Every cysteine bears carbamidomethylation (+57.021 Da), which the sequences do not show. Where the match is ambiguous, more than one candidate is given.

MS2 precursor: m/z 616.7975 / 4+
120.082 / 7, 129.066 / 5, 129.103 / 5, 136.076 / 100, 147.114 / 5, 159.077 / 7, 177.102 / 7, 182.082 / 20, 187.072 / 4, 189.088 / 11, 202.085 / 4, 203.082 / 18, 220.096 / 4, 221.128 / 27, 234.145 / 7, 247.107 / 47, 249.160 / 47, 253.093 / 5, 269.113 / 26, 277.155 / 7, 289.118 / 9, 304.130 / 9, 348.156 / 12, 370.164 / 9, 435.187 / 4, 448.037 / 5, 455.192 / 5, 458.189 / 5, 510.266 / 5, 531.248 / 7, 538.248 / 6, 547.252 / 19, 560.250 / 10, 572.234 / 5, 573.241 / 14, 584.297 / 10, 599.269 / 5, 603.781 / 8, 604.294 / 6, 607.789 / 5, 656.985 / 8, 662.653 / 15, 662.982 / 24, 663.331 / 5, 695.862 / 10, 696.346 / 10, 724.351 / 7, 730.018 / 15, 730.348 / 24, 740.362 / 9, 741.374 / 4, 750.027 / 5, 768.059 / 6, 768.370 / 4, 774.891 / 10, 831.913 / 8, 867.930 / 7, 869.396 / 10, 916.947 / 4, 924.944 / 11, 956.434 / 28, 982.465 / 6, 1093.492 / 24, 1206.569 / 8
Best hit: YITTHDANGTAIIHSETESTFR
Match confidence: very high, 99%
Next best: nothing close
Formula: C106H162N30O38 | Calculated mass: 2463.1666 Da | Mass error: -2.3 ppm | Intensity explained: 54% | Bonds covered: 12 of 21 | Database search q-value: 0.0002 | Protein's organism: Aspergillus oryzae | Observed mass: 2463.161 Da | Order not fixed by the main ion series: Y1-I2, D6-A7, G9-T10, A11-I12, T17-E18, S19-R22
Fragment assignments:
120.082: F immonium
136.076: Y immonium
159.077: internal-GT
187.072: internal-DA
189.088: internal-ST
249.160: a2
253.093: internal-HD
277.155: b2
455.192: internal-TTHD
510.266: y4
538.248: y9-H2O^2+
547.252: y9^2+
662.653: y18^3+
662.982: y18^3+ isotope
695.862: y12^2+
730.018: y20^3+
730.348: y20^3+ isotope
740.362: y6
774.891: y14^2+
831.913: y15^2+
869.396: y7
924.944: y17^2+
956.434: y8
1093.492: y9
1206.569: y10

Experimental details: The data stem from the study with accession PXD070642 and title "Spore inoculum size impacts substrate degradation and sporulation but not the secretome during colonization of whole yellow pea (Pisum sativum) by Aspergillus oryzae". The study's record names Lathyrus oleraceus and Aspergillus oryzae RIB40. The sample: material: aqueous extract of colonized pea; time: 7 days; medium: whole yellow pea (solid-state fermentation). The protease used was trypsin. The mass spectrometer used for acquisition was Orbitrap Exploris 480.